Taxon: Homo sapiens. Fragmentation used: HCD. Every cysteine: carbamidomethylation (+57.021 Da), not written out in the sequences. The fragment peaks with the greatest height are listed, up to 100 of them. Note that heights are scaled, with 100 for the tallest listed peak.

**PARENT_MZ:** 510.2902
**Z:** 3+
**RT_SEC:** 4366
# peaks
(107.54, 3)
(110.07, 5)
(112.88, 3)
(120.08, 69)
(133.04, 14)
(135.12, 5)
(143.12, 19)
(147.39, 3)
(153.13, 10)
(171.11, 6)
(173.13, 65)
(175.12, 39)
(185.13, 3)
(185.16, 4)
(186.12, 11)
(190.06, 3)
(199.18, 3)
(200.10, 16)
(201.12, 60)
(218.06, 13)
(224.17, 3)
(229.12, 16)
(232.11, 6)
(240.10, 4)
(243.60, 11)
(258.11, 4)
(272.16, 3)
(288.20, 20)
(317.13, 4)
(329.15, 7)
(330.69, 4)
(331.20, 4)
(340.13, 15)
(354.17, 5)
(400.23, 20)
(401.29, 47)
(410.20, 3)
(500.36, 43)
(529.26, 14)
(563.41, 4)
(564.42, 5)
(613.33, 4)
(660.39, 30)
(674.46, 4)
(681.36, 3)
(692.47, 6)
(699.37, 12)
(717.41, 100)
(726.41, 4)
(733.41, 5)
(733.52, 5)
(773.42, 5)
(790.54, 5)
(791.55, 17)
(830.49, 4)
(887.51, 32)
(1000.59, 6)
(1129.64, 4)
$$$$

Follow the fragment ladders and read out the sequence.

The precursor, m/z 510.2902 with charge state 3+, has neutral mass 1527.849 Da.

y series, reading in from the C-terminus, initial value water plus a proton (19.018):
y1 175.12: +156.10 = R
y2 288.20: +113.08 = L/I
y3 401.29: +113.09 = L/I
y4 500.36: +99.07 = V
y5 660.39: +160.03 = C(+57.02)
y6 717.41: +57.02 = G
y7 830.49: +113.08 = L/I
y8 887.51: +57.02 = G
y9 1000.59: +113.08 = L/I
y10 1129.64: +129.05 = E
Remainder from the last y ion to MH+: 399.22 = a gap, not read here

The b series is read from the N-terminus and starts from a proton (1.007):
b2 201.12: +200.11 = tentatively L/I + S, or T + V, order unknown
b3 272.16: +71.04 = A
b5 529.26: +257.10 = tentatively A + W, or C(+57.02) + P, or E + Q, order unknown
b7 699.37: +170.11 = tentatively A + V, or G + L/I, order unknown

b 272.16 plus y 1129.64 differs from the neutral mass plus two protons by 128.06 = Q

These steps get as far as [200.11]AQELGLGCVLLR, leaving the gaps open. I and L are not distinguished.

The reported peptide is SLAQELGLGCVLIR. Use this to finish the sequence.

SL accounts for the 200.11 gap (calc. 200.116).
Total: 1527.844 Da calculated, 1527.849 Da from the precursor.

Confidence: 99%
What each peak is: 717.41 = y6 | 173.13 = a2 | 201.12 = b2 | 401.29 = y3 | 500.36 = y4 | 175.12 = y1 | 887.51 = y8 | 660.39 = y5 | 288.20 = y2 | 143.12 = int LG-CO | 200.10 = int AQ | 529.26 = b5 | 133.04 = imm C(cam) | 218.06 = int GC | 699.37 = b7 | 329.15 = int AQE | 1000.59 = y9 | 171.11 = int LG | 258.11 = int QE | 1129.64 = y10 | 240.10 = int QE-H2O | 830.49 = y7 | 317.13 = int GCV | 330.69 = y5++ | 681.36 = b7-H2O | 272.16 = b3 | 185.13 = int LA | 190.06 = int GC-CO